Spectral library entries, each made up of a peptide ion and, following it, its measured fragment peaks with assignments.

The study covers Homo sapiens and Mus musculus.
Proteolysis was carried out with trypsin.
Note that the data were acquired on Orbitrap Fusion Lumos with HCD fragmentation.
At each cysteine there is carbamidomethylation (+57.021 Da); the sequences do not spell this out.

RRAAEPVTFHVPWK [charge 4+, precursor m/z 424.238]
[514.79,100.0] b9^2 / [430.25,53.6] y3 / [583.32,49.4] b10^2 / [441.25,41.1] b8^2 / [500.79,33.8]
[389.21,29.9] b10^3 / [432.25,29.3] b8-H2O^2 / [284.14,23.5] int(PW) / [292.67,20.6] b5^2 / [256.15,20.1] int(PW-CO)
[390.73,20.0] b7^2 / [569.32,16.3] / [529.32,16.2] y4 / [333.19,15.9] y2 / [505.78,15.3] b9-H2O^2
[376.73,14.0] / [632.85,13.0] b11^2 / [492.78,12.4] / [341.20,12.3] b6^2 / [379.88,11.4]
[333.69,10.8] y5^2 / [419.24,9.6] / [427.26,7.8] / [147.11,7.5] y1 / [422.24,7.2] b11^3
[159.09,6.8] imm. W / [302.15,6.1] / [380.71,5.7] / [863.49,5.7] b8-H2O / [618.86,5.2]
[380.97,4.9] / [1028.57,4.9] b9 / [478.78,4.6] / [278.67,4.6] / [237.14,4.4] int(HV)
[567.30,4.2] b5-NH3 / [666.38,3.8] y5 / [209.14,3.8] int(HV-CO) / [412.91,3.4] / [374.55,3.3]
[491.79,2.8] / [383.21,2.8] int(VPW) / [169.13,2.6] int(PV-CO) / [454.59,2.5] b12^3 / [438.26,2.4] b4-NH3
[197.13,2.4] int(PV) / [561.32,2.3] / [412.24,2.3] y3-H2O / [316.17,2.3] y2-NH3 / [251.49,2.3]
[574.81,2.1] b10-NH3^2 / [386.18,2.1] int(TFH) / [288.17,2.0] / [384.21,2.0] int(FHV) / [485.25,1.8] int(VTFH)
[215.63,1.8] y3^2 / [419.99,1.8] prec-NH3^4 / [574.31,1.7] b10-H2O^2 / [914.49,1.7] y7 / [1011.54,1.6] b9-NH3
[301.17,1.6] / [837.47,1.6] / [407.23,1.6] y6^2 / [298.16,1.6]
Chance of being right: 0.99

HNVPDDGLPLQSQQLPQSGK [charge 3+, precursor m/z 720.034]
[848.39,100.0] b8 / [516.28,83.7] y5 / [972.51,33.7] y9 / [735.31,27.4] b7 / [339.20,24.5] int(PLQ)
[351.18,21.4] b3 / [655.86,21.4] y12^2 / [629.36,19.4] y6 / [820.39,16.5] a8 / [291.17,15.2] y3
[1100.57,14.6] y10 / [757.42,13.6] y7 / [1058.53,13.2] b10 / [183.15,12.6] int(LP-CO) / [1310.70,11.1] y12
[211.14,9.4] int(LP) / [1083.54,9.2] y10-NH3 / [647.35,9.1] y12-NH3^2 / [252.11,8.6] b2 / [682.35,8.3] int(PLQSQQ)
[1186.58,8.1] b11 / [885.48,7.8] y8 / [830.38,7.3] b8-H2O / [831.37,7.3] b8-NH3 / [333.17,7.2] b3-H2O
[795.44,6.8] / [625.98,6.7] / [749.32,6.7] / [473.23,6.3] b9^2 / [740.39,6.2] y7-NH3
[204.13,5.9] y2 / [868.45,5.3] y8-NH3 / [1213.65,5.3] y11 / [498.27,4.8] y5-H2O / [228.17,4.8]
[554.29,4.8] int(PLQSQ) / [216.10,4.7] int(QS) / [344.16,4.6] int(QSQ) / [226.12,4.5] int(PQ) / [678.28,4.3] b6
[541.78,4.0] y10-H2O^2 / [313.15,3.9] int(PQS) / [426.23,3.8] int(PLQS) / [765.37,3.8] b14^2 / [955.49,3.5] y9-NH3
[703.33,3.3] / [646.85,3.3] y12-H2O^2 / [1293.68,3.1] y12-NH3 / [498.22,3.0] int(PDDGL) / [178.28,2.9]
[470.23,2.9] / [1082.55,2.9] y10-H2O / [717.30,2.8] b7-H2O / [481.24,2.6] / [778.41,2.6]
[1274.62,2.6] b12 13C / [757.09,2.4] / [147.11,2.4] y1 / [424.70,2.4] b8^2 / [821.91,2.4] b15^2
[428.80,2.3] / [550.79,2.3] y10^2 / [568.27,2.3] / [1273.62,2.2] b12
Chance of being right: 0.99

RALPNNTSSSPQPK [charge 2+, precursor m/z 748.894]
[1253.62,100.0] b12 / [244.17,83.9] y2 / [1028.51,44.8] b10 / [712.88,35.3] / [1225.63,28.5] a12
[740.38,26.9] prec-NH3^2 / [712.38,15.4] / [469.28,13.6] y4 / [226.16,12.6] y2-H2O / [341.23,9.6] b3
[226.12,8.6] int(PQ) / [739.89,8.4] prec-H2O^2 / [941.48,7.9] b9 / [548.02,7.9] / [1000.52,7.7] a10
[1010.50,7.6] b10-H2O / [1156.56,6.1] y11 / [548.27,5.7] / [178.27,5.4] / [854.45,4.9] b8
[639.33,4.9] / [1236.60,4.8] b12-NH3 / [703.88,4.5] / [767.42,4.3] b7 / [147.11,4.2] y1
[1368.69,4.1] / [355.20,3.4] y3-NH3 / [384.21,3.3] b7^2 / [556.31,3.2] y5 / [675.84,3.2] b13^2
[730.37,3.2] y7 / [496.75,3.1] / [505.75,3.0] b10-H2O^2 / [1142.59,2.8] / [695.89,2.8]
[1340.68,2.8] y13 / [733.89,2.4] / [418.72,2.3] b8-H2O^2 / [666.37,2.3] b6 / [452.25,2.3] y4-NH3
[1208.60,2.3] / [178.28,2.2] / [923.47,2.2] b9-H2O / [552.32,2.1] b5 / [228.15,2.0] b2
[730.88,1.9] / [712.95,1.9] / [434.24,1.9] / [730.69,1.7] / [643.34,1.7] y6
[726.88,1.7] / [648.84,1.6] / [1235.61,1.5] b12-H2O / [187.22,1.5] / [313.23,1.5] a3
[441.75,1.5] / [453.23,1.4] / [1125.57,1.4] b11 / [227.14,1.4] y2-NH3 / [497.24,1.4]
[627.32,1.3] b12^2 / [913.49,1.3] a9 / [187.23,1.3] / [1431.04,1.2]
Chance of being right: 0.99